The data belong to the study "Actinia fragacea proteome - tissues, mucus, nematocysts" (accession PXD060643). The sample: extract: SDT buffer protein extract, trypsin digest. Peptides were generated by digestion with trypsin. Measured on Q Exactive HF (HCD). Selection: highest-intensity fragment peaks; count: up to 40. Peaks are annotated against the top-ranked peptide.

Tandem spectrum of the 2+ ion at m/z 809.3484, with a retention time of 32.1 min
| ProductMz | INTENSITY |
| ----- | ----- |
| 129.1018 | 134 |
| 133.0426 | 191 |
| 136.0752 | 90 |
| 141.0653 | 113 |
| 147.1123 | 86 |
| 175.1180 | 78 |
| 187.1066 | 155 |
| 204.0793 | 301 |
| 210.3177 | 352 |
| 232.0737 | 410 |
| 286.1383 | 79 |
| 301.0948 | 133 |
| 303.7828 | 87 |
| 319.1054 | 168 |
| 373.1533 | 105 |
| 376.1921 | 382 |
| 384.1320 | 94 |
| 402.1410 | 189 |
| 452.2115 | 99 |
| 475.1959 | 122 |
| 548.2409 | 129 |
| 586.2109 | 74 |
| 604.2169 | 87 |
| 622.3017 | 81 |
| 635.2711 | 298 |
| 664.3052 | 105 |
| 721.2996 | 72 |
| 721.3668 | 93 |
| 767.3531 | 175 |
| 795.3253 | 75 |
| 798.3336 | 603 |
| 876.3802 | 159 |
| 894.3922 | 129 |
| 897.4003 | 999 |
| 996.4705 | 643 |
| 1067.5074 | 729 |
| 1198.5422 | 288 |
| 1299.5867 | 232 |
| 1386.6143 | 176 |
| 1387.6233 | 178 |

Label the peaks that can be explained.
y1 +R (175.1180); y4 +SGG (376.1921); y6 +GD (548.2409); y7 +S (635.2711); y8 +Y (798.3336); y9 +V (897.4003); y10 +V (996.4705); y11 +A (1067.5074); y12 +M (1198.5422); y13 +T (1299.5867); y14 +S (1386.6143); b2 +C[+57.0215]A (232.0737); b3 +S (319.1054); b7 (721.2996); b3-18 (301.0948); b4-18 (402.1410); b6-18 (604.2169); a1 (133.0426); a2 (204.0793); immonium Y (136.0752); y14 iso1 (1387.6233)

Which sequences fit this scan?
C[+57.0215]ASTMAVVYSGDSGGR
Est. probability: 0.99

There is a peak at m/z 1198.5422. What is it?
The signal at m/z 1198.5422 is annotated y12: the last 12 residues (MAVVYSGDSGGR), charge 1+.